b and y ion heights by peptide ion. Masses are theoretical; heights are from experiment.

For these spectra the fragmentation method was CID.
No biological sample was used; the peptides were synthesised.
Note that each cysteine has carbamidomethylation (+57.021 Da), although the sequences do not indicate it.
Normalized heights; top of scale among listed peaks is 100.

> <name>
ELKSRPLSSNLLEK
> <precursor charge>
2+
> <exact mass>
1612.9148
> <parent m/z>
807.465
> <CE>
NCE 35
#MZ	Relative	ion
276.155	12	y2
389.239	15	y3
502.324	8	y4
556.807	8	b10^2
613.349	23	b11^2
614.362	35	b5
616.366	8	y5
622.354	15	y11^2
669.891	31	b12^2
686.401	19	y12^2
703.398	15	y6
711.415	15	b6
734.412	88	b13^2
742.943	100	y13^2
790.430	62	y7
824.499	12	b7
911.531	4	b8
998.563	4	b9
1000.567	38	y9
1112.606	15	b10
1156.668	8	y10
1225.690	38	b11
1243.700	15	y11
1338.774	58	b12
1467.817	19	b13

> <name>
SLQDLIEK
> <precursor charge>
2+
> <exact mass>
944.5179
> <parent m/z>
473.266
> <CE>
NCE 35
#MZ	Relative	ion
147.113	2	y1
201.123	29	b2
276.155	7	y2
329.182	4	b3
373.208	30	y6^2
389.239	6	y3
429.750	5	y7^2
444.209	8	b4
502.324	3	y4
557.293	3	b5
617.350	29	y5
670.377	4	b6
745.409	100	y6
799.420	4	b7

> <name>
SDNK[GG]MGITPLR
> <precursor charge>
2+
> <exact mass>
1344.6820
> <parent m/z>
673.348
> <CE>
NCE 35
#MZ	Relative	ion
288.203	1	y2
300.197	1	y5^2
374.158	3	b6^2
385.256	62	y3
430.700	2	b7^2
486.303	100	y4
515.297	10	y8^2
529.750	2	b9^2
559.247	22	b4
572.319	33	y9^2
586.292	2	b10^2
599.388	14	y5
629.832	3	y10^2
656.409	72	y6
690.288	21	b5
747.309	5	b6
787.449	50	y7
860.393	57	b7
961.441	39	b8
1029.587	4	y8
1058.494	1	b9
1171.578	7	b10

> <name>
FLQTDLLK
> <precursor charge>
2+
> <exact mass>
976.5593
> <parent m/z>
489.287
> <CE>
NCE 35
#MZ	Relative	ion
147.113	3	y1
244.658	1	y4^2
260.197	4	y2
261.160	29	b2
373.281	5	y3
389.218	9	b3
415.753	6	y7^2
589.356	28	y5
605.293	9	b5
717.414	100	y6
718.377	7	b6
830.498	7	y7
831.461	8	b7